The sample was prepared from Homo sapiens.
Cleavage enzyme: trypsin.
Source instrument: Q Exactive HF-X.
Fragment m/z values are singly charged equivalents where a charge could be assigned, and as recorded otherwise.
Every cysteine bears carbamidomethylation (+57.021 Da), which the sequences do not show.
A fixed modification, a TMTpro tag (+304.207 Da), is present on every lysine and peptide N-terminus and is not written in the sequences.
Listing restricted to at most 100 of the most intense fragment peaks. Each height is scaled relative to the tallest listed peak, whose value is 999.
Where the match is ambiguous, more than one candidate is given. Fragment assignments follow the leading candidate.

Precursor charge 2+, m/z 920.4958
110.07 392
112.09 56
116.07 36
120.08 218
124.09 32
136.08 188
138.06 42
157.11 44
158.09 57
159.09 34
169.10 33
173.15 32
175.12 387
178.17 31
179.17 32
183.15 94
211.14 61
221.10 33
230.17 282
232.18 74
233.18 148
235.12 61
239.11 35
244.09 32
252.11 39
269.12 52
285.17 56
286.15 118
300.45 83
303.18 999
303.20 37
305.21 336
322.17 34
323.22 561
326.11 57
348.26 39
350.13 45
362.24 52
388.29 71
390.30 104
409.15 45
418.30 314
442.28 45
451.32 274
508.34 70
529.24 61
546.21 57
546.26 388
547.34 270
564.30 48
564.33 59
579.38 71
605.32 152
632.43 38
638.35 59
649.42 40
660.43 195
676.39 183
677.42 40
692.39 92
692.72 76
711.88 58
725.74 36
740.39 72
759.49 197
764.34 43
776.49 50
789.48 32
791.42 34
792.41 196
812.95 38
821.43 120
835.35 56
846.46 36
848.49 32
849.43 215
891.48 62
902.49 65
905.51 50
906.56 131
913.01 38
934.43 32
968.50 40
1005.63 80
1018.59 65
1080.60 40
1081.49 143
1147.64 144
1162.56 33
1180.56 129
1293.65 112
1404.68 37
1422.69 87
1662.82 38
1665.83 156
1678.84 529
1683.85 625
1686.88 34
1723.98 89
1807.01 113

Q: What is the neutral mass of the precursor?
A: With 1.00728 as the proton mass, (m/z − 1.00728) × 2 = 1838.977 Da.

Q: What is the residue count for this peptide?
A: Number of residues: 13.

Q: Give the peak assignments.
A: y1 +R 175.12, y2 +Q 303.18, y4 +QD 546.26, y7 +SSD 835.35, y8 +V 934.43, y9 +F 1081.49, y10 +V 1180.56, y11 +I 1293.65, y12 +E 1422.69, b1 +L 418.30, b2 +E 547.34, b3 +I 660.43, b4 +V 759.49, b5 +F 906.56, b6 +V 1005.63, y1-H2O 157.11, y1-NH3 158.09, y2-H2O 285.17, y2-NH3 286.15, y4-NH3 529.24, y10-H2O 1162.56, y12-H2O 1404.68, a1 390.30, a3 632.43, immonium R-NH3 112.09, immonium F 120.08, whole tag 305.21

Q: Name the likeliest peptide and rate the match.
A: LEIVFVSSDQDQR (prob. 99%)

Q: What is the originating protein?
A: Nucleoredoxin (NXN, Q6DKJ4), residues 86 to 98.

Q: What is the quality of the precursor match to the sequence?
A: Against the calculated m/z of 920.4922, the error is +3.9 ppm.

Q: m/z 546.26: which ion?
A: The annotation at m/z 546.26 is y4, which stands for the last 4 residues (QDQR), charge 1+.